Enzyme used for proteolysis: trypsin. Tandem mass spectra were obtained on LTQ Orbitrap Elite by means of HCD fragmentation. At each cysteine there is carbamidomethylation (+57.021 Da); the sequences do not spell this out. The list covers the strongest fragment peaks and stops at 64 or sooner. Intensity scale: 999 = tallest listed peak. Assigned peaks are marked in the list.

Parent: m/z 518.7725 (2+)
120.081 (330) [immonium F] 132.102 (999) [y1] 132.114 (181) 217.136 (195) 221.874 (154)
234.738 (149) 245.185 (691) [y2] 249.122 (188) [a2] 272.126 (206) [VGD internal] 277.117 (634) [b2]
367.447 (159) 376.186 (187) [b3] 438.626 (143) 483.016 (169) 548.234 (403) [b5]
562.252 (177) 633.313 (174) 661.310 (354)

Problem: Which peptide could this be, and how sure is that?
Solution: FEVGDIMLI
How sure: confident, 99%
Runners-up: none in contention

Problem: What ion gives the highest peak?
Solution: The identity of the m/z 132.102 peak is y1: the last residue (I), charge 1+.

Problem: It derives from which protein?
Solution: Purine nucleoside phosphorylase (PNP, P00491), residues 124 to 132.

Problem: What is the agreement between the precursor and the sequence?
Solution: The calculated value is m/z 518.7728, and the resulting error is -0.6 ppm.